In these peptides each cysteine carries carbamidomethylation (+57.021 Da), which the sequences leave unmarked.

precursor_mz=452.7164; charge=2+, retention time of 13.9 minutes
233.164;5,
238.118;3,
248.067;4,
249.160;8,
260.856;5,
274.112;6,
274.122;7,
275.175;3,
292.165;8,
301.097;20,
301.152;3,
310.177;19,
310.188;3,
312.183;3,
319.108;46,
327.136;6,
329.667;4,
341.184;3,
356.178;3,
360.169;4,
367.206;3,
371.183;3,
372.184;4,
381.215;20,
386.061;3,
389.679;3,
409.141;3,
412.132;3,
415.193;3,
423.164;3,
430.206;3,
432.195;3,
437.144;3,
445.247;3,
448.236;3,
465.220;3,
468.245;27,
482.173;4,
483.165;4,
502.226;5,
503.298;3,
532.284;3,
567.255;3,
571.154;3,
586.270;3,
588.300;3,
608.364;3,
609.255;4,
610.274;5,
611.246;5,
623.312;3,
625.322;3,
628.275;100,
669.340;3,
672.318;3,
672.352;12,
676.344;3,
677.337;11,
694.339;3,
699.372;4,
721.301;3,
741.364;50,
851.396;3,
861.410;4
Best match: YICSAYK [almost certain, 99%]
Formula: C41H61N9O12S
Precursor mass error: +2.4 ppm
Explained intensity: 63%
Bonds covered: 5 of 6
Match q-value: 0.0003
Precursor neutral mass: 903.418 Da
Fragment matches: 249.160 (a2) | 274.122 (int(IC)) | 292.165 (y2-H2O) | 301.097 (int(CSA-H2O)) | 310.177 (y2) | 319.108 (int(CSA)) | 371.183 (y6(2+)) | 381.215 (y3) | 468.245 (y4) | 482.173 (int(CSAY)) | 610.274 (y5-H2O) | 611.246 (y5-NH3) | 628.275 (y5) | 741.364 (y6)

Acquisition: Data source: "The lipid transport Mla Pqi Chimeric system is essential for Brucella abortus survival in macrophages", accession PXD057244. Species of origin: Brucella abortus. Experimental condition: material: cell lysate; extract: Strep-tag affinity pull-down of MpcA (MagStrep XT beads). Proteolytic enzyme: trypsin. The instrument in this experiment was timsTOF Pro.